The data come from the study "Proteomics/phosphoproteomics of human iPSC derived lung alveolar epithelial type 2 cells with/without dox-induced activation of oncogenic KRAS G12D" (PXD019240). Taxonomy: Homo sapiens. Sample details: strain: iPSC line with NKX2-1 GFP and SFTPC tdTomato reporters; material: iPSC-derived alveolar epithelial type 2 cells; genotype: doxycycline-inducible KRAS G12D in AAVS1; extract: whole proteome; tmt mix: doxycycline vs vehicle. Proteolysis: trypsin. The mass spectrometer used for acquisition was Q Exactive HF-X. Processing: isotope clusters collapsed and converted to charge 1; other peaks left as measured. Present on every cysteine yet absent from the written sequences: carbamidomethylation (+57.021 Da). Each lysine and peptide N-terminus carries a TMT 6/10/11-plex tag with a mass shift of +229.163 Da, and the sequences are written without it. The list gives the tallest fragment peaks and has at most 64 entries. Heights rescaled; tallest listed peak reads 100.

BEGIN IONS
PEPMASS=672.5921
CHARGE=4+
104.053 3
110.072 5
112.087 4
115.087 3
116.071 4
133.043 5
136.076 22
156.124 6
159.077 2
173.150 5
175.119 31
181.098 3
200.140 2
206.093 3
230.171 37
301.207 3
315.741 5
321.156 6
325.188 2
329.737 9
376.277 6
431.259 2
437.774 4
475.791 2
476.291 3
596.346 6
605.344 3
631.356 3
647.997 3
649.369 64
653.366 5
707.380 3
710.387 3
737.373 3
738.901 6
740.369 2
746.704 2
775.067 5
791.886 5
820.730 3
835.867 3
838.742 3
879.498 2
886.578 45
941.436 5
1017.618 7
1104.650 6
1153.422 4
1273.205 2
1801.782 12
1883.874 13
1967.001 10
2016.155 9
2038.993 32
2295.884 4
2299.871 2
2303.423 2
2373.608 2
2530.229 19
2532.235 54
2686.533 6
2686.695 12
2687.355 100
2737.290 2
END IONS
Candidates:
1. AKIDMSSNNGCMRDPTLYR [near certain, 99%]
PTMs: only the fixed ones
Elemental formula: C106[13C]8H189N31[15N]2O35S3
Precursor mass error: -0.1 ppm
Matched intensity: 63%
Bond coverage: 11 of 18
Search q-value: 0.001
Source protein: Bifunctional glutamate/proline--tRNA ligase (EPRS1, P07814)
Protein's organism: Homo sapiens
Measured neutral mass: 2686.339 Da
Residues the ladder does not order: I3-D4, C11-D14, P15-Y18
Interpreted peaks:
  104.053 imm(M)
  112.087 imm(R-NH3)
  133.043 imm(C(cam))
  136.076 imm(Y)
  175.119 y1
  230.171 cleaved tag
  301.207 b1
  321.156 y2-NH3
  325.188 y5^2
  329.737 b2^2
  596.346 b7^2
  631.356 y5-H2O
  649.369 y5
  653.366 b8^2
  710.387 b9^2
  738.901 b10^2
  835.867 y14^2
  886.578 b4
  1017.618 b5
  1104.650 b6
  1801.782 y15
  2038.993 b14
  2687.355 p